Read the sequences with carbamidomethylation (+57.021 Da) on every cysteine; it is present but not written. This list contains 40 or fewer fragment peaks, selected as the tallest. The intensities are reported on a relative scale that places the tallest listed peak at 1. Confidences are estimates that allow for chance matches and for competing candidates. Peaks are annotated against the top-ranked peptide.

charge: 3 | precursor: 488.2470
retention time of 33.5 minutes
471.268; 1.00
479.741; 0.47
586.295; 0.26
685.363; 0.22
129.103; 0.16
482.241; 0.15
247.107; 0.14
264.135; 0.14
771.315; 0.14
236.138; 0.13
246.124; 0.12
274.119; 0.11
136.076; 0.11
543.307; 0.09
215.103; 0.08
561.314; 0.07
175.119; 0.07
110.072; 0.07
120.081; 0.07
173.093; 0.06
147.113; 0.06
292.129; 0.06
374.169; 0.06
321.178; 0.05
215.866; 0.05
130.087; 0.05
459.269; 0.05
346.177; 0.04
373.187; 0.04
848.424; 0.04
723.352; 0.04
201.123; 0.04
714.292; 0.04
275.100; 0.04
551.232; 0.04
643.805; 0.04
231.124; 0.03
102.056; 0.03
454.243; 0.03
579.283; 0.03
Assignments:
mz,ion
147.113,y1 +K
321.178,y3 +SS
551.232,y5 +DD
714.292,y6 +Y
771.315,y7 +G
129.103,y1-H2O
130.087,y1-NH3
561.314,b5-H2O
102.056,a1
173.093,a2
482.241,precursor-H2O^3
110.072,Imm-H
136.076,Imm-Y
Match: EAIKHIGYDDSSK
ID confidence: 0.90
Molecular formula: C63H99N17O23
Intensity explained: 23%
Protein: S-adenosylmethionine synthase isoform type-2 (Mat2a, Q3THS6)
Position in protein: 85-97
Species: Mus musculus
Precursor neutral mass: 1461.719 Da
Probably mixed in: QYVDPAQR (2+), giving y1 175.119, b2 292.129, y4 471.268, y5 586.295, y6 685.363, y7 848.424

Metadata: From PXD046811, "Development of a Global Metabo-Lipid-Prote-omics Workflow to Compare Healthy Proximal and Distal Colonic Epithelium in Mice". Organism: Mus musculus. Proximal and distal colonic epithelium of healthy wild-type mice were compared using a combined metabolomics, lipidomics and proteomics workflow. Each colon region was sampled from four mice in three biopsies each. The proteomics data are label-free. The sample: genotype: wild type; health: healthy. The protease used was trypsin. Instrument and fragmentation method: Q Exactive HF-X, HCD.